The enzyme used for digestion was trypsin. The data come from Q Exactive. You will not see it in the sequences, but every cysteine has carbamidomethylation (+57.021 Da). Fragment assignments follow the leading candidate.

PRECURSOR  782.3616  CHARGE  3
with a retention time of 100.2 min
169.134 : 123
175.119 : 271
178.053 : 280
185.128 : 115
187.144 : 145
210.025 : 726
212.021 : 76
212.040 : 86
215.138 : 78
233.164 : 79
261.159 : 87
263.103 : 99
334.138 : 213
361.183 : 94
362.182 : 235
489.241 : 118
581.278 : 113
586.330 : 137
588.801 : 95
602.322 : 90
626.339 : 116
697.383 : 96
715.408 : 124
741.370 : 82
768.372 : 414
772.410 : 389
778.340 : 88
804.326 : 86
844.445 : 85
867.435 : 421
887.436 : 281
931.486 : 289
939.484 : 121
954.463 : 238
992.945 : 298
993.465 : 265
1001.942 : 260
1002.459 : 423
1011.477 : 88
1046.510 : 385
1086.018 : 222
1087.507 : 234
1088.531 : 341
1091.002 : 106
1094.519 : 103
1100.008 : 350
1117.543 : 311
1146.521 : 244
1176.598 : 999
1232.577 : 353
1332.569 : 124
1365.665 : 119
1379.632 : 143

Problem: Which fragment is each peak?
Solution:
1002.459  y(9)+
867.435  b(7)+
768.372  b(6)+
772.410  y(7)+
1100.008  b(20)++
992.945  b(18)-H2O++
887.436  y(8)+
993.465  b(9)-H2O+
1001.942  b(18)++
1146.521  y(11)+
954.463  b(8)+
187.144  a(2)+
586.330  y(6)+
1091.002  b(20)-H2O++
1094.519  b(10)-H2O+
778.340  b(15)-H2O++
1011.477  b(9)+
215.138  b(2)+

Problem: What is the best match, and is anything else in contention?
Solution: ITWTHEVSGTSGSDDWRSPVAG - 99%